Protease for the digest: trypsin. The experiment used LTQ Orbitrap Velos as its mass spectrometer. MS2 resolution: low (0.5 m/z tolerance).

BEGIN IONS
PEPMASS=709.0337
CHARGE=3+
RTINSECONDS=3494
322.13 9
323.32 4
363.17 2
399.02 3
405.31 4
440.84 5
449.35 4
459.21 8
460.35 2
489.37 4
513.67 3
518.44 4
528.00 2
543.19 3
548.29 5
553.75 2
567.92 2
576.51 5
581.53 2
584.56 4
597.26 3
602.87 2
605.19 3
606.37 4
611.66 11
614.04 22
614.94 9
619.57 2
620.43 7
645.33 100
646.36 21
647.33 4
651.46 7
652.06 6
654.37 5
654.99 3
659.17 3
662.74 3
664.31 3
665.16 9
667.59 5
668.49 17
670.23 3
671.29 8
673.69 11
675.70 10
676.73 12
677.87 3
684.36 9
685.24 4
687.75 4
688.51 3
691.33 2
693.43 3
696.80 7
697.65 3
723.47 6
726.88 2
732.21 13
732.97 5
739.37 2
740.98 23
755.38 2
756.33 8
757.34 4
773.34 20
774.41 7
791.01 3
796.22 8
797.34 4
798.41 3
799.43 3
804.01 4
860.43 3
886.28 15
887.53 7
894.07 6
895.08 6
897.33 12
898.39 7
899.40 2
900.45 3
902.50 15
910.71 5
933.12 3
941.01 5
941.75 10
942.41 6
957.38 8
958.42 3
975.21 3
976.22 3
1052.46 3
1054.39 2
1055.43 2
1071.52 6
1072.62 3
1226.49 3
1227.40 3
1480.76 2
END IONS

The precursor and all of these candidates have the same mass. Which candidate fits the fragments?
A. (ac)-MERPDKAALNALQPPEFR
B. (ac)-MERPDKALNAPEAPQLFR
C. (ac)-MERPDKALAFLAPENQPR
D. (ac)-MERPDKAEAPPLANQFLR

A
Matched ions (b and y): 22 for A, 12 for B, 10 for C and 10 for D.

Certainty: fairly high
Interpreted peaks: 322.13 = y2 | 459.21 = b3 | 460.35 = b3 M+1 | 548.29 = y4 | 645.33 = y5 | 646.36 = y5 M+1 | 671.29 = b5 | 676.73 = b12^2 | 740.98 = b13^2 | 755.38 = y6-H2O | 756.33 = y6-NH3 | 757.34 = y6-NH3 M+1 | 773.34 = y6 | 774.41 = y6 M+1 | 799.43 = b6 | 886.28 = y7 | 902.50 = b16^2 | 957.38 = y8 | 958.42 = y8 M+1 | 1071.52 = y9 | 1072.62 = y9 M+1 | 1480.76 = b13